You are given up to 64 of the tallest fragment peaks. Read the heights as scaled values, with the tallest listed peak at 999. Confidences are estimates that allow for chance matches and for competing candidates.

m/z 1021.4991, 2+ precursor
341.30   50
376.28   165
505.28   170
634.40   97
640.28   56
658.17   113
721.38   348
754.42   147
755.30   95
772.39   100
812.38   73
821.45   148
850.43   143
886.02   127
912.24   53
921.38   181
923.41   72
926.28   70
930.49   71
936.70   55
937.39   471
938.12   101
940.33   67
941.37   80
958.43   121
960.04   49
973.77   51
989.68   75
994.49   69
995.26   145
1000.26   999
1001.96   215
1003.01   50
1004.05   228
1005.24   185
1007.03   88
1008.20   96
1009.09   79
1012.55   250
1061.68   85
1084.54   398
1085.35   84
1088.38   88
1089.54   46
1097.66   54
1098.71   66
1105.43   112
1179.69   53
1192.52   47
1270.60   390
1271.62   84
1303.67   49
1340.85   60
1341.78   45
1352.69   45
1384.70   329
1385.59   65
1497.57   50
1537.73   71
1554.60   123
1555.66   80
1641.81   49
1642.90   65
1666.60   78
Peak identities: 376.28 y1 | 505.28 y2 | 634.40 y3 | 721.38 y4 | 850.43 y5 | 937.39 y6 | 1084.54 y7 | 1270.60 y8 | 1384.70 y9 | 1641.81 y12 | 821.45 y12 2+ | 886.02 y13 2+ | 921.38 y14 2+ | 772.39 b8 | 958.43 b9 | 1105.43 b10 | 1192.52 b11 | 1666.60 b15 | 812.38 y12-H2O 2+ | 640.28 b7-H2O | 754.42 b8-H2O | 940.33 b9-H2O | 941.37 b9-NH3 | 1303.67 b12-H2O | 930.49 a9 | 1012.55 precursor-H2O 2+ | 1085.35 y7 isotope | 1271.62 y8 isotope | 1385.59 y9 isotope
Putative peptide: SLAESGLNWFSESEEK(tmt)
Confidence: very high, 99%
Other contenders: none found
Modifications: a TMT 6/10/11-plex tag on K16
Elemental formula: C87[13C]4H137N20[15N]O32
Calculated mass: 2040.9843 Da
Cleavages seen: 12 of 15
Organism: Mus musculus
Order taken from the database: S1-L2, S5-L7

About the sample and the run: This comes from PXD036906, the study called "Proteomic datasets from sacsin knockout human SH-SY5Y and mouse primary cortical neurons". Sampled organism(s): Mus musculus. Digest: trypsin. Fragmentation was carried out by CID. Low-resolution MS/MS; allow 0.5 m/z on fragment masses.